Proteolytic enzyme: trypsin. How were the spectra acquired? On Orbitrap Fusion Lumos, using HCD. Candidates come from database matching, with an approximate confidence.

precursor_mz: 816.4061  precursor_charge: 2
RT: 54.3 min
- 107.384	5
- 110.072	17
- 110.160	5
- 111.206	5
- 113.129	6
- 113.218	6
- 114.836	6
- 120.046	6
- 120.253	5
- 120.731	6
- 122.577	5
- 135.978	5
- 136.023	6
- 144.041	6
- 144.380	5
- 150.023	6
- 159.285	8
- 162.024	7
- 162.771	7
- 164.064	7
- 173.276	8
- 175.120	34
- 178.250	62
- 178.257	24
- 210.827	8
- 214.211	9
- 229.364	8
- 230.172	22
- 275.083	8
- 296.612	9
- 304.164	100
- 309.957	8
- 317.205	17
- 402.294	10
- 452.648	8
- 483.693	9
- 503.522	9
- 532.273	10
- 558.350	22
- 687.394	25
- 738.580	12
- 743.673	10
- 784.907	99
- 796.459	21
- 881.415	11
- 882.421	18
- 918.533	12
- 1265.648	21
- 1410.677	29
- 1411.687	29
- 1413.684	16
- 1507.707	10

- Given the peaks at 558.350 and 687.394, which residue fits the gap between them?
  Spacing 129.044 -> glutamate (E), residue mass 129.043.

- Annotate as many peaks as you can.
  304.16 (y2), 175.12 (y1), 687.39 (b4), 558.35 (b3), 230.17 (tag ion), 317.21 (b1), 110.07 (immonium H), 881.42 (y7-CH4SO), 402.29 (a2), 532.27 (y4)

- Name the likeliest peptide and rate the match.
  [TMT6plex]-SLQEHM[Oxidation]ELDER
Probability: 0.99

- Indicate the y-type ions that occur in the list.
  y1, y2 and y4.

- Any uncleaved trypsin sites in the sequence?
  Zero missed sites.

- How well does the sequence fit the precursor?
  Expected m/z 816.3985; deviation +9.4 ppm.

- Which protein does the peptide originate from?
  Shikimate dehydrogenase (NADP(+)) (aroE, B8FQ94), residues 131 to 141.